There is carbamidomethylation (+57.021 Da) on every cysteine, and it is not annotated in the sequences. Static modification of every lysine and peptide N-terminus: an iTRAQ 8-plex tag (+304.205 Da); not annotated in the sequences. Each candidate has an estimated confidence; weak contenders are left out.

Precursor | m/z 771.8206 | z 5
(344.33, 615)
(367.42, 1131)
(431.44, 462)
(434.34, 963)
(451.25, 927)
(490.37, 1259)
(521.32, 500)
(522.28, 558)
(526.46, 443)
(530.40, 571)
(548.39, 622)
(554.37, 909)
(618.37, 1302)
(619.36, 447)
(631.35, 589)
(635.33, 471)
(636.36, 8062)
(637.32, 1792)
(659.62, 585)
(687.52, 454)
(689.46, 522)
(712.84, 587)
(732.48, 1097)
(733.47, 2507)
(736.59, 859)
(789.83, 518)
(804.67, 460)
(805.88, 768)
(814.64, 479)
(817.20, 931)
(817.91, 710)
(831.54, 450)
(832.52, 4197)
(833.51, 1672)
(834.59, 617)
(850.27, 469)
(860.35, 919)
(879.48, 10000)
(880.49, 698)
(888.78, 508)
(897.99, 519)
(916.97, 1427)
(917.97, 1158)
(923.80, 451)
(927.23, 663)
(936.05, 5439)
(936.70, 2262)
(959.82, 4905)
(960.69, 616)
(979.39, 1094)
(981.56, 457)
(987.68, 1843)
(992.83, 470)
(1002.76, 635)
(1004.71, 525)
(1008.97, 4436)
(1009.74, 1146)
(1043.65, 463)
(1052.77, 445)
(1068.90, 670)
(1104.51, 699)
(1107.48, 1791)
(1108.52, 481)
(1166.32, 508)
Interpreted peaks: 736.59 is y13+++, 817.20 is y15+++ +EI, 879.48 is y17+++ +GE, 916.97 is y18+++ +I, 936.05 is y19+++ +G, 959.82 is y20+++ +A, 1008.97 is y21+++ +M[+15.9949], 434.34 is b1 +E, 521.32 is b2 +S, 636.36 is b3 +D, 733.47 is b4 +P, 367.42 is b4++, 832.52 is b5 +V, 490.37 is b6++ +M[+15.9949], 1107.48 is b8 +AG, 554.37 is b8++, 618.37 is b3-H2O, 860.35 is b14++ or y16+++, 979.39 is b6 or b21+++, 619.36 is b3-H2O isotope, 637.32 is b3 isotope, 833.51 is b5 isotope, 1108.52 is b8 isotope
Match: ESDPVM[+15.9949]AGIGEEIAHFQKELEELKAR
Match confidence: high, 99%
Calculated mass: 3854.0652 Da; Error: +0.4 ppm; Cleavages seen: 11 of 25; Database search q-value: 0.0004; Protein match: Nucleoporin 214 (Nup214, D4ACK1); Protein positions: 694-719; Measured neutral mass: 3854.067 Da; Order not shown by the fragments: G10-E11, E12-I13, A14-R26

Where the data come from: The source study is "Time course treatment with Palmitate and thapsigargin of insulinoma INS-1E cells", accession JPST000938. The sample derives from Rattus rattus. Sample conditions: material: INS-1E insulinoma cells; strain: INS-1E. Protease used: trypsin. Run on LTQ Orbitrap Velos, fragmented with CID. Fragment m/z values are accurate only to about 0.5.